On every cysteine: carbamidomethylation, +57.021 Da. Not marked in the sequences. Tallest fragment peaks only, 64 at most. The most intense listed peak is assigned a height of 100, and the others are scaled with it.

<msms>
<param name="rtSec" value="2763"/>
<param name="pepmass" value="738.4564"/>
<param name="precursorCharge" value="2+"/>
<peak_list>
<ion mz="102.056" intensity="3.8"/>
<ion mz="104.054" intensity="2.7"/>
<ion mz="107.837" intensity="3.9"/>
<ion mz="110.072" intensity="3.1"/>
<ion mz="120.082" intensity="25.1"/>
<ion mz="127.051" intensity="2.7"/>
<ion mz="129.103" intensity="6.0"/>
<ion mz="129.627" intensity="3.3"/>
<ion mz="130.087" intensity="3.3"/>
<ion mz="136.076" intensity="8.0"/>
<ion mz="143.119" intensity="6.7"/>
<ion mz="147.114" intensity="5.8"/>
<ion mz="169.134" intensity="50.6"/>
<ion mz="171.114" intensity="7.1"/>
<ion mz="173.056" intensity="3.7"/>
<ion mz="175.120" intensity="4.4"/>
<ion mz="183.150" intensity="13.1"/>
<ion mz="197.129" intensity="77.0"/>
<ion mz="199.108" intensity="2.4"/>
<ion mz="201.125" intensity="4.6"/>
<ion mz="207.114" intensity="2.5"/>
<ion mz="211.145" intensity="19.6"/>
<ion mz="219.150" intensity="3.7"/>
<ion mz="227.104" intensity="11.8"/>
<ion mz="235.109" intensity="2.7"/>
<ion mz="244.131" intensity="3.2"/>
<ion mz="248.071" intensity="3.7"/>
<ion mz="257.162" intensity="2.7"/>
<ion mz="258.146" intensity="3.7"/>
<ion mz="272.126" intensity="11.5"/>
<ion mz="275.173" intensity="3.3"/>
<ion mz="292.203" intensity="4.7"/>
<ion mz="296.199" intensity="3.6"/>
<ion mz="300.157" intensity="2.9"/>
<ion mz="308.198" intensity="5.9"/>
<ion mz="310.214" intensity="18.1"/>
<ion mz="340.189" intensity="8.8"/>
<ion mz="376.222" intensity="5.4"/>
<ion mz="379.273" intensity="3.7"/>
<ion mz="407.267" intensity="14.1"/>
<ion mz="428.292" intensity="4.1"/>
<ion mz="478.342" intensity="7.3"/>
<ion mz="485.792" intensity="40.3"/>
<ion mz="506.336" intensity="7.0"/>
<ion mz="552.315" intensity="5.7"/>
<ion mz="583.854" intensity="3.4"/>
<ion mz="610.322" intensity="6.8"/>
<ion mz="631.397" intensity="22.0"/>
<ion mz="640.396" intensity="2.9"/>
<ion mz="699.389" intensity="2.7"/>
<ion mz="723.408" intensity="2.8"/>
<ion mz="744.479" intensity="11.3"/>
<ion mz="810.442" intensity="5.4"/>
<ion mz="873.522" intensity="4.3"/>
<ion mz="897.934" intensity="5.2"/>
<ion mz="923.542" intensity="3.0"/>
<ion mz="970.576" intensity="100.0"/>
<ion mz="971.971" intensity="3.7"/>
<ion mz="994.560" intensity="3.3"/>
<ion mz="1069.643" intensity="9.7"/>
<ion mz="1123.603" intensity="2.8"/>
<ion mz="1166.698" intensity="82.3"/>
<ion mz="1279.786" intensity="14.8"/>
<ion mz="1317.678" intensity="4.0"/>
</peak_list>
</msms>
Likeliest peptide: VPLPVPEIPLVFR
Assignment confidence: high, 99%
Modifications: none; Chemical formula: C73H118N16O16; Calculated mass: 1474.8912 Da; Cleavages seen: 8 of 12; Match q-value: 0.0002; Taxon: Equus caballus; Order taken from the database: V1-P2, P9-F12
Peak labels: y1 = 175.120, y5 = 631.397, y6 = 744.479, y7 = 873.522, y8 = 970.576, y8++ = 485.792, y9 = 1069.643, y10 = 1166.698, y10++ = 583.854, y11 = 1279.786, y11++ = 640.396, b2 = 197.129, b3 = 310.214, b4 = 407.267, b5 = 506.336, b3-H2O = 292.203, a2 = 169.134, a4 = 379.273, a5 = 478.342, int. PL-CO = 183.150, int. PE-CO = 199.108, int. PL = 211.145, int. PE = 227.104, int. PLP = 308.198, int. PEI = 340.189, E immonium = 102.056, F immonium = 120.082

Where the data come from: The sample comes from Equus caballus. Sample details: material: airway mucus from bronchoalveolar lavage fluid; extract: Alcian Blue precipitated mucus pellet, FASP tryptic digest. Enzyme: trypsin. Mass spectrometer: Q Exactive HF. Fragmentation method: HCD.